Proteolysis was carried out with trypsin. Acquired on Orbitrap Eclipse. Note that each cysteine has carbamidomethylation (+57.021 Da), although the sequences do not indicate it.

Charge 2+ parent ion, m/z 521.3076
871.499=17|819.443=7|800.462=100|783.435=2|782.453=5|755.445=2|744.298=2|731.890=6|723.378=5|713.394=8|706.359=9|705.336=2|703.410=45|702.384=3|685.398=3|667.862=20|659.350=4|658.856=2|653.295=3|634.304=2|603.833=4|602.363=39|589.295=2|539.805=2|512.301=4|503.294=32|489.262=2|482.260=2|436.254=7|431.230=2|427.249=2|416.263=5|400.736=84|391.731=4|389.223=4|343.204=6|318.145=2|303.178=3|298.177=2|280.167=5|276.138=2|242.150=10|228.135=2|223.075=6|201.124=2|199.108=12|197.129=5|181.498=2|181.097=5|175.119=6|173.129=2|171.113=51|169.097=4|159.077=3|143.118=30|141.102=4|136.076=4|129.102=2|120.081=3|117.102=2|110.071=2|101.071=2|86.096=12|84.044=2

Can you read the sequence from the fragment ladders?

The neutral mass is 1040.601 Da for the 2+ precursor at m/z 521.3076.

The y ions, taken from the C-terminus, build up from water plus a proton (19.018):
y1 175.119: +156.101 = R
y2 303.178: +128.059 = Q
y3 416.263: +113.085 = L/I
y4 503.294: +87.031 = S
y5 602.363: +99.069 = V
y6 703.410: +101.047 = T
y7 800.462: +97.052 = P
y8 871.499: +71.037 = A
From: last y ion; to: whole peptide (MH+); difference: 170.11 = a gap, perhaps A + V, or G + L/I

With a proton (1.007) as the starting point, the b ladder from the N-terminus reads:
b2 171.113: +170.106 = a gap, perhaps A + V, or G + L/I
b3 242.150: +71.037 = A

So far the sequence reads (170.106 Da)APTVSLQR, with masses in place of the unread parts. Leu and Ile weigh the same, so both are written L.

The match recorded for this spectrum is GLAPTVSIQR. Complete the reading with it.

170.106 = GL (calculated 170.106)
Calculated mass 1040.598 Da; observed 1040.601 Da.

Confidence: near certain, 99%
Interpreted peaks:
  175.12 y1
  303.18 y2
  416.26 y3
  503.29 y4
  602.36 y5
  703.41 y6
  800.46 y7
  400.74 y7²⁺
  871.50 y8
  436.25 y8²⁺
  171.11 b2
  242.15 b3
  685.40 y6-H2O
  343.20 y6-H2O²⁺
  782.45 y7-H2O
  783.44 y7-NH3
  391.73 y7-H2O²⁺
  427.25 y8-H2O²⁺
  143.12 a2
  512.30 parent-H2O²⁺
  141.10 int(AP-CO)
  169.10 int(AP)
  173.13 int(TV-CO)
  181.10 int(PT-H2O)
  199.11 int(PT)
  201.12 int(TV)
  280.17 int(PTV-H2O)
  298.18 int(PTV)
  84.04 immonium Q-NH3
  86.10 immonium L/I
  101.07 immonium Q